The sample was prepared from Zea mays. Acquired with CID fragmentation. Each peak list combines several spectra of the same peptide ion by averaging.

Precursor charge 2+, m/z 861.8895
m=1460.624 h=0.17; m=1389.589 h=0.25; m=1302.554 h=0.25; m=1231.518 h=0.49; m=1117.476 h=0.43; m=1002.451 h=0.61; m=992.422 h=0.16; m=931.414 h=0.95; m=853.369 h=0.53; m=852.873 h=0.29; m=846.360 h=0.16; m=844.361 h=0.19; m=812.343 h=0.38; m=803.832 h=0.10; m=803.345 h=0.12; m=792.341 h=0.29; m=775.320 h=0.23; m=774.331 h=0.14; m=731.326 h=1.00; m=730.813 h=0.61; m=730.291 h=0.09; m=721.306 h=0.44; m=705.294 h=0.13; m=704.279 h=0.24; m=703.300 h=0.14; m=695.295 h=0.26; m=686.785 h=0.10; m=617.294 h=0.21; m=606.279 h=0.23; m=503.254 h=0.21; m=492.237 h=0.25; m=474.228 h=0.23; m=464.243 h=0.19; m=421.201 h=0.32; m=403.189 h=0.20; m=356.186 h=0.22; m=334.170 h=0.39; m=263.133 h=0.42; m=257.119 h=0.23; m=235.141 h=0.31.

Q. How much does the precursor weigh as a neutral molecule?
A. The calculation (m/z − 1.00728) × 2 returns 1721.764 Da.

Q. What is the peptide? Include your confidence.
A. VYASANDAAENNFVTH
Confidence: almost certain

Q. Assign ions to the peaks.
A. a2+ 235.141 | y2+ 257.119 | b2+ 263.133 | b3+ 334.170 | y3+ 356.186 | b4-H2O+ 403.189 | b4+ 421.201 | a5+ 464.243 | b5-H2O+ 474.228 | b5+ 492.237 | y4+ 503.254 | b6+ 606.279 | y5+ 617.294 | y13-NH3++ 686.785 | y13++ 695.295 | b7-H2O+ 703.300 | b7-NH3+ 704.279 | b7-NH3+ isotope 705.294 | b7+ 721.306 | y14++ 730.813 | y14++ isotope 731.326 | b8-H2O+ 774.331 | b8-NH3+ 775.320 | b8+ 792.341 | y15-H2O++ 803.345 | y15-NH3++ 803.832 | y15++ 812.343 | prec-H2O++ 852.873 | prec-NH3++ 853.369 | y8+ 931.414 | b10+ 992.422 | y9+ 1002.451 | y10+ 1117.476 | y11+ 1231.518 | y12+ 1302.554 | y13+ 1389.589 | y14+ 1460.624

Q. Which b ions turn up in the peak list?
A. b2, b3, b4, b5, b6, b7, b8 and b10.

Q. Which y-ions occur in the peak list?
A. y2, y3, y4, y5, y8, y9, y10, y11, y12, y13, y14 and y15.